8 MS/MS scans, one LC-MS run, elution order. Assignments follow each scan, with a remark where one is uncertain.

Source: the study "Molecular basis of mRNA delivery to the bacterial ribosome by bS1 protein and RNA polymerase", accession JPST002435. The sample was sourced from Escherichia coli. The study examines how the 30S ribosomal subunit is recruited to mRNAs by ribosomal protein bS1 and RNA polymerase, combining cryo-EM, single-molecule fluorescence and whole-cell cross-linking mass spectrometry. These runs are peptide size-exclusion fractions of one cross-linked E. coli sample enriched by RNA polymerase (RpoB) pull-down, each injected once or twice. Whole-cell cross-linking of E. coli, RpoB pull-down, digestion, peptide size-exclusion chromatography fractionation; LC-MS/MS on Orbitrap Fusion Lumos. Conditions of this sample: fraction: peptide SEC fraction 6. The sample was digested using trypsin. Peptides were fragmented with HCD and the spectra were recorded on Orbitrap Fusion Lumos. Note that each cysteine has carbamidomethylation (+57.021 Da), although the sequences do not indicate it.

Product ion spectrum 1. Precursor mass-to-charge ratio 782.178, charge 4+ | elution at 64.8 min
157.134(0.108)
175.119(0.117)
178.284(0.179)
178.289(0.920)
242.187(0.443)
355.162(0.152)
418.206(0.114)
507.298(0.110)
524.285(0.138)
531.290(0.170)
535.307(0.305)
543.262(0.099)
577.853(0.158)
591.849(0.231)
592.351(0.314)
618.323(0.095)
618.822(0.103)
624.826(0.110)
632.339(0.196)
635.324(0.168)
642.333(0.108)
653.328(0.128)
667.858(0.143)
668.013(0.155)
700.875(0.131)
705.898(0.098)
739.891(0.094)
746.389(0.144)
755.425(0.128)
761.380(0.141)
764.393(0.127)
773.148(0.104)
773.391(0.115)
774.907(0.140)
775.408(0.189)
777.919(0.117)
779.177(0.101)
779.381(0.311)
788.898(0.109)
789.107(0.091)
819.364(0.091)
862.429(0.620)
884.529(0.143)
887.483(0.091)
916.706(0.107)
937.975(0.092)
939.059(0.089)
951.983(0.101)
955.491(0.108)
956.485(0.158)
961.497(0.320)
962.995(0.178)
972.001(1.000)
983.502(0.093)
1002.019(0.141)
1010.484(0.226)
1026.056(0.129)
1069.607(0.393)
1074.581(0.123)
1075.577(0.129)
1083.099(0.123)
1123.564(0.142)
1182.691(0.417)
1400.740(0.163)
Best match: VDIKPFAIQGLPMSVQPTQLVTETLNER isolated at M+1 [90%]
Backbone bonds with an ion: 13 of 27
Neutral mass: 3124.683 Da (M+1 peak)
Annotated peaks: y1 175.119, y3 418.206, y4 531.290, y5 632.339, y6 761.380, y7 862.429, y8 961.497, y9 1074.581, y12 1400.740, y12^2 700.875, y17^2 972.001, b8 884.529, b10 1069.607, b10^2 535.307, b11 1182.691, b11^2 591.849, b13^2 705.898, b19^2 1026.056, y17-18^2 962.995, int. IK 242.187, int. PMSVQ 543.262, b11^2+i 592.351, y9+i 1075.577

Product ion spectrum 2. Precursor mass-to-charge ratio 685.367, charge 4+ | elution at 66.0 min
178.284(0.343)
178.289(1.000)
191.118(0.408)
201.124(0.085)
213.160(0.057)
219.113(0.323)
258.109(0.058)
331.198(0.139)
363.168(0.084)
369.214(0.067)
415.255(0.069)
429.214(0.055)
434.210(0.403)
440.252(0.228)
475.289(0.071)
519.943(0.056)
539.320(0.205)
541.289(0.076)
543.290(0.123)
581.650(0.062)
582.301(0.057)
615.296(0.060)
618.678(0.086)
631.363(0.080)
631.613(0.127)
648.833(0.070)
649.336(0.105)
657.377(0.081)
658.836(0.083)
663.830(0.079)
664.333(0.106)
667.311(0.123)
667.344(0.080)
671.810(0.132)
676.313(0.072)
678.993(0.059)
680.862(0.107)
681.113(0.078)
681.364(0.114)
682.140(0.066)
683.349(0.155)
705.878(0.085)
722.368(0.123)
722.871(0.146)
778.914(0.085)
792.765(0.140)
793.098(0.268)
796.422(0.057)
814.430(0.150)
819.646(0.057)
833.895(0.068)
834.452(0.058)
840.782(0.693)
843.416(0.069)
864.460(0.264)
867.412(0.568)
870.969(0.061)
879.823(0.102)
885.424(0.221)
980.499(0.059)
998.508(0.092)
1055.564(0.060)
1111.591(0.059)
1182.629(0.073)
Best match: FAGSPLGHEFTSLVLALLW[+15.9949]TGGHPSK [40%]
Neutral mass: 2737.439 Da
Annotated peaks: y3 331.198, y6 582.301, y7 683.349, y8 885.424, y9 998.508, y10 1111.591, y11 1182.629, y22^3 792.765, y24^3 840.782, y25^3 864.460, b2 219.113, b4 363.168, b14^2 722.368, b15^2 778.914, b16^2 814.430, b17^2 870.969, y8-18 867.412, y8-18^2 434.210, y9-18 980.499, b13-18^2 663.830, a2 191.118, precursor-18^4 680.862, precursor-17^4 681.113, int. SL 201.124, int. LV 213.160, b13-18^2+i 664.333, precursor-17^4+i 681.364, b14^2+i 722.871, y22^3+i 793.098

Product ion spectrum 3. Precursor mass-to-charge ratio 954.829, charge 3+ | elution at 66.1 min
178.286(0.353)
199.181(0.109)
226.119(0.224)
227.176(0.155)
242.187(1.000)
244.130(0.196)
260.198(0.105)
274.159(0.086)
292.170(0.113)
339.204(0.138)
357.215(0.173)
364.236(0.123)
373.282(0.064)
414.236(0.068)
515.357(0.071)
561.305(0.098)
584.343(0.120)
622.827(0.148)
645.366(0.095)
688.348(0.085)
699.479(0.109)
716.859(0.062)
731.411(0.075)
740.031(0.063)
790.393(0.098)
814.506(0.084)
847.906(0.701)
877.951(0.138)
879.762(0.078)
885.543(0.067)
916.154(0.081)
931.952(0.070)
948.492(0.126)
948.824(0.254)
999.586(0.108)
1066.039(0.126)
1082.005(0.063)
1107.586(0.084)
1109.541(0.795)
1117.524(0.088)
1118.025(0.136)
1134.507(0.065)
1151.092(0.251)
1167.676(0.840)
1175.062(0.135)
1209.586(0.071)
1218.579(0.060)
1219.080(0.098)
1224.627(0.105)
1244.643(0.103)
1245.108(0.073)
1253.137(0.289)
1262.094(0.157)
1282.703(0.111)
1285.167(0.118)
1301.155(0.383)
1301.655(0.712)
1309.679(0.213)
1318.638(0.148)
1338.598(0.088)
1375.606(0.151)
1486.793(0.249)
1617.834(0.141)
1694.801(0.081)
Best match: DKLGFGIYNVHMGFDPANADALAALLK isolated at M+1 [99%]
Backbone bonds with an ion: 21 of 26
Neutral mass: 2861.465 Da (M+1 peak)
Annotated peaks: y2 260.198, y3 373.282, y5 515.357, y7 699.479, y8 814.506, y9 885.543, y10 999.586, y12 1167.676, y12^2 584.343, y13 1282.703, y15 1486.793, y16 1617.834, y17^2 877.951, y20^2 1066.039, y22^2 1151.092, y23^2 1224.627, y24^2 1253.137, y25^2 1309.679, y26^3 916.154, b2 244.130, b3 357.215, b4 414.236, b5 561.305, b7 731.411, b10 1107.586, b11 1244.643, b11^2 622.827, b12^2 688.348, b13^2 716.859, b14^2 790.393, b15 1694.801, b15^2 847.906, b17^2 931.952, b20^2 1082.005, b21^2 1117.524, b23^2 1209.586, b24^2 1245.108, b25^2 1301.655, y2-18 242.187, y25-17^2 1301.155, b2-18 226.119, b3-18 339.204, precursor-18^3 948.492, precursor-17^3 948.824, int. LL-28 199.181, int. LL 227.176, b21^2+i 1118.025

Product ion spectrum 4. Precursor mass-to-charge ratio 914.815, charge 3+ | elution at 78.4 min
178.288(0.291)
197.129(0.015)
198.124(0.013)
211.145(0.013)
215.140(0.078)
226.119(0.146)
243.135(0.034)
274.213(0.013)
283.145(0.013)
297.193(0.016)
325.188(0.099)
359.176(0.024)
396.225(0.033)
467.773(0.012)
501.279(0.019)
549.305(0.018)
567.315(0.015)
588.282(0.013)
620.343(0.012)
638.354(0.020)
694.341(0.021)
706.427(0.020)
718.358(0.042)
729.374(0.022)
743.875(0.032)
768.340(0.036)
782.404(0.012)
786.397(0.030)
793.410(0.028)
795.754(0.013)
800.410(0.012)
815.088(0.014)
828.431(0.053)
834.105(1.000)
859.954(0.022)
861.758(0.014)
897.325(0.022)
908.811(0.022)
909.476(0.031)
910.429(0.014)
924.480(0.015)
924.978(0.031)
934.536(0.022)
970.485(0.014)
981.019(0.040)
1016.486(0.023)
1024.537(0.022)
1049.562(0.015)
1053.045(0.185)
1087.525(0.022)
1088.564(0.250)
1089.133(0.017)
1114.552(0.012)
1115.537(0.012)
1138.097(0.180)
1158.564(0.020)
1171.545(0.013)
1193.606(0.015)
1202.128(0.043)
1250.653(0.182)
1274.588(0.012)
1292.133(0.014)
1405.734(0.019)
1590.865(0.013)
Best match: none found
Neutral mass: 2741.423 Da

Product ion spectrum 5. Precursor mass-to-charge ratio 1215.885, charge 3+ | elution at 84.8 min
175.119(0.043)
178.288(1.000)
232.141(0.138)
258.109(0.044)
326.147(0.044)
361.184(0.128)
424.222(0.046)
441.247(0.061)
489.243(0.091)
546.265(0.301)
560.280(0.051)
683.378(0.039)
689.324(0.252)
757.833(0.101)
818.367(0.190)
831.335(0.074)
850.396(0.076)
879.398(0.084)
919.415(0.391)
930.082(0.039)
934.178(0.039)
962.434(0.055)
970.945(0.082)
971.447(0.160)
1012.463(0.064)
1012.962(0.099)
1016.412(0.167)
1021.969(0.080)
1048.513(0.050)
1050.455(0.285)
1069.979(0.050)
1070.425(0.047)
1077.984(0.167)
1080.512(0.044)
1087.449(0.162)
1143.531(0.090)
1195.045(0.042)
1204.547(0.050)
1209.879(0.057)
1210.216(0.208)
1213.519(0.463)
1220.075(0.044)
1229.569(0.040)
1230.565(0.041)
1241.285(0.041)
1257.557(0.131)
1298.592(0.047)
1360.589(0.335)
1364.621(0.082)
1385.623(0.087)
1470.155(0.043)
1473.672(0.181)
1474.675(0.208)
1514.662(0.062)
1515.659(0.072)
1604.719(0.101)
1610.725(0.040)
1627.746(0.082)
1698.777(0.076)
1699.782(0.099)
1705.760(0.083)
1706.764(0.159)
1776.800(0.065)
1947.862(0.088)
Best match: AALNADCDGQAGLQELAGNATMLFYMTEE[+14.0157]GQEGR [90%]
Backbone bonds with an ion: 24 of 33
Neutral mass: 3644.633 Da
Annotated peaks: y1 175.119, y2 232.141, y3 361.184, y4 489.243, y5 546.265, y6 689.324, y7 818.367, y8 919.415, y9 1050.455, y10 1213.519, y11 1360.589, y12 1473.672, y13 1604.719, y14 1705.760, y15 1776.800, y17 1947.862, y21^2 1195.045, b5 441.247, b8 831.335, b10 1016.412, b11 1087.449, b13 1257.557, b14 1385.623, b15 1514.662, b16 1627.746, b17 1698.777, b5-17 424.222, b11-17 1070.425, b16-17 1610.725, a13 1229.569, precursor-18^3 1209.879, precursor-17^3 1210.216, int. QE 258.109, a13+i 1230.565, y12+i 1474.675, b15+i 1515.659, b17+i 1699.782, y14+i 1706.764

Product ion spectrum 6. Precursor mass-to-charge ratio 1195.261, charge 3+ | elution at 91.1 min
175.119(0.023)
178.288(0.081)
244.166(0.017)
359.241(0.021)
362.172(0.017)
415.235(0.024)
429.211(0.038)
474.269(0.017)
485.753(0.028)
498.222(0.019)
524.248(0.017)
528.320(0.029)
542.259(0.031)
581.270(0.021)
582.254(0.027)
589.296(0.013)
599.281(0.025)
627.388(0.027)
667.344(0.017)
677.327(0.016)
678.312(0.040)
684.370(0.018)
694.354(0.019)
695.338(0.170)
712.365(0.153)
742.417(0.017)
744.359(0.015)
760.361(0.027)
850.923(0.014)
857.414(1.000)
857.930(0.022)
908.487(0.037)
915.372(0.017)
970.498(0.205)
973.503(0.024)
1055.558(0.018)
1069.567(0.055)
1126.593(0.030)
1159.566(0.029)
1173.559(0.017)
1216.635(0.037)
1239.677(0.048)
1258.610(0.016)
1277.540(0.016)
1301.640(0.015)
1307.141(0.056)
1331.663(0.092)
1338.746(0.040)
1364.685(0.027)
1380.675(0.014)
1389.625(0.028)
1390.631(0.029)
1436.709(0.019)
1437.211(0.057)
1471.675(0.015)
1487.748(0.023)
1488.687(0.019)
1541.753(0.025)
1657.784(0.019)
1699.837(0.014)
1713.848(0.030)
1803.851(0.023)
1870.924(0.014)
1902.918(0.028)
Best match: no peptide assigned
Neutral mass: 3582.761 Da

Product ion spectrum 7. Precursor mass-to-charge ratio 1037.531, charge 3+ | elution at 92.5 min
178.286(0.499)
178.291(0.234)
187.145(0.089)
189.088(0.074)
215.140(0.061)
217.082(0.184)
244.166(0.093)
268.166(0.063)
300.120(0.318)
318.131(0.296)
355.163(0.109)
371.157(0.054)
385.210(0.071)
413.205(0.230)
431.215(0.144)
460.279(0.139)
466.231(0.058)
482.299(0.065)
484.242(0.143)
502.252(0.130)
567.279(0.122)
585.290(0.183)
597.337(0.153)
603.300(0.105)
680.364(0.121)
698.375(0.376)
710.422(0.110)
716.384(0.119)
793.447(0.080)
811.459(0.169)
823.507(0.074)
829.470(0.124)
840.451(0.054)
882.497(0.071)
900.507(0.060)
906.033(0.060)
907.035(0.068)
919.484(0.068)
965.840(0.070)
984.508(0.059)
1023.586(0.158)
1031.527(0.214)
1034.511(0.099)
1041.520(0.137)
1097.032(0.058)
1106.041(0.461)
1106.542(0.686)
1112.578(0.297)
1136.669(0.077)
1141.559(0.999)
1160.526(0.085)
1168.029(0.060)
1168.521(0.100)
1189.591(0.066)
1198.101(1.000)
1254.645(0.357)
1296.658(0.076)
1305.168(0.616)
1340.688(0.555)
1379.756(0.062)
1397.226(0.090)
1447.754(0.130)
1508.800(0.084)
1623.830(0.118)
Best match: SETIATLLAEDETLDENELGE[+14.0157]ILHAIEK [85%]
Backbone bonds with an ion: 19 of 27
Neutral mass: 3109.571 Da
Annotated peaks: y4 460.279, y5 597.337, y6 710.422, y7 823.507, y9 1023.586, y10 1136.669, y12 1379.756, y13 1508.800, y14 1623.830, y16^2 919.484, y18^2 1041.520, y19^2 1106.041, y20^2 1141.559, y21^2 1198.101, y22^2 1254.645, y23^2 1305.168, y24^2 1340.688, y25^2 1397.226, y26^2 1447.754, b2 217.082, b3 318.131, b4 431.215, b5 502.252, b6 603.300, b7 716.384, b8 829.470, b9 900.507, y19-18^2 1097.032, y21-17^2 1189.591, y23-17^2 1296.658, b3-18 300.120, b4-18 413.205, b5-18 484.242, b6-18 585.290, b7-18 698.375, b8-18 811.459, b9-18 882.497, a2 189.088, precursor-18^3 1031.527, int. TI-28 187.145, int. TI 215.140, y19^2+i 1106.542

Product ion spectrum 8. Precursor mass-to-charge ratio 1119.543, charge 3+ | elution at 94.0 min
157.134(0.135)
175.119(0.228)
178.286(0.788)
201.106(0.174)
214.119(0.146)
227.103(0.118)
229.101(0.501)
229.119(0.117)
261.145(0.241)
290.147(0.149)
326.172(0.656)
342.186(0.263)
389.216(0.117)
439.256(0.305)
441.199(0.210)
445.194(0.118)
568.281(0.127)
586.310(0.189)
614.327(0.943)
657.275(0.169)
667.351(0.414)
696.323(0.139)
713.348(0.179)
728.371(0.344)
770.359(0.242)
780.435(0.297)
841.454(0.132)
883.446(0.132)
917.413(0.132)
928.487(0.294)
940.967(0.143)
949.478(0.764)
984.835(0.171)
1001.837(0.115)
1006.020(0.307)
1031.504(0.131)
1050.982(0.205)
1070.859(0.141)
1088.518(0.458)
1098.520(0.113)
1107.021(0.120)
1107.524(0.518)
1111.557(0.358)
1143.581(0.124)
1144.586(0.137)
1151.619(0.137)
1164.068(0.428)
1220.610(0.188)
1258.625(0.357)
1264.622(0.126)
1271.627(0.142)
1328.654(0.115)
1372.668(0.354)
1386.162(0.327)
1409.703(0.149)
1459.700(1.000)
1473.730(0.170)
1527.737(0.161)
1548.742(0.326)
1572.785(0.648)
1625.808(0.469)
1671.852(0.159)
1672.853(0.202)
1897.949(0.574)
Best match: VNFGGVTFFSGDHLYADN[+0.9840]TGIILSEDPLDIE [55%]; VN[+0.9840]FGGVTFFSGDHLYADNTGIILSEDPLDIE [15%]
These differ only in where the modification sits.
Neutral mass: 3355.607 Da
Annotated peaks (best match): y2 261.145, y5 586.310, y8 917.413, y10 1143.581, b2 214.119, b20^2 1050.982, b21^2 1107.524, b22^2 1164.068, b23^2 1220.610, b25^2 1328.654, b26^2 1386.162, b29^2 1548.742, b21-18^2 1098.520, y10+i 1144.586